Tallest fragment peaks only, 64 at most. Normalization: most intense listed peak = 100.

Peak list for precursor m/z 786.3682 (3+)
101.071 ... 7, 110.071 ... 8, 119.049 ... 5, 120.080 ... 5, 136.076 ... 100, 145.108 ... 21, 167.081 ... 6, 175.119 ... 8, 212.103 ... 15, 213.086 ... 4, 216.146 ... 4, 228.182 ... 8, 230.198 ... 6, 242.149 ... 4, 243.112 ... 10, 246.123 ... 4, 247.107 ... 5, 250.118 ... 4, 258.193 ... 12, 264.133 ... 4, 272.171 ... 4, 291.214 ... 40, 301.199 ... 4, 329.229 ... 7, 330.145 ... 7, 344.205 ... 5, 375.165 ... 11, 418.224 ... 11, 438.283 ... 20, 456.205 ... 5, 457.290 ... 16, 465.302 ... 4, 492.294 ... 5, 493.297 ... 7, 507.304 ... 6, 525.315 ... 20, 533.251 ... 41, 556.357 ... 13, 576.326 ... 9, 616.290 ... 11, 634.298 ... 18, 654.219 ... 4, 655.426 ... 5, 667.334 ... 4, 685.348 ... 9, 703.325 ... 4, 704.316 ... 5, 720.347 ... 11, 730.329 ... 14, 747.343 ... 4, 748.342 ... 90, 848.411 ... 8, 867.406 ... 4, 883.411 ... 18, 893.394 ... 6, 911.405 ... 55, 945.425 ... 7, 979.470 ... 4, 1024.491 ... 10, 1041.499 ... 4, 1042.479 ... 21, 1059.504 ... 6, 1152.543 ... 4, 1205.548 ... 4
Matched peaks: y1 (291.214) | y2 (438.283) | y3 (525.315) | y4 (685.348) | y5 (848.411) | y6 (945.425) | y7 (1042.479) | y8 (1205.548) | b1 (258.193) | b2 (418.224) | b3 (533.251) | b4 (634.298) | b5 (748.342) | b6 (911.405) | b7 (1024.491) | b8 (1152.543) | y3-H2O (507.304) | y4-H2O (667.334) | b4-H2O (616.290) | b5-H2O (730.329) | b6-H2O (893.394) | a1 (230.198) | a5 (720.347) | a6 (883.411) | internal-IQ (242.149) | imm Q (101.071) | imm F (120.080) | imm Y (136.076) | tag ion (145.108)
Assignment: (+144.10)-IC(+57.02)DTNYIQYPN(-17.03)YC(+57.02)SFK(+144.10) (confidence 65%); something unlisted (confidence 35%)
Measured neutral mass: 2356.083 Da

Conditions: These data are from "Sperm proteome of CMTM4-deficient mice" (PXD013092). The origin of the sample is Mus musculus. Recorded for this sample: material: sperm; itraq mix: Cmtm4 knockout and wild type. Digestion: trypsin. Spectra were acquired on Q Exactive.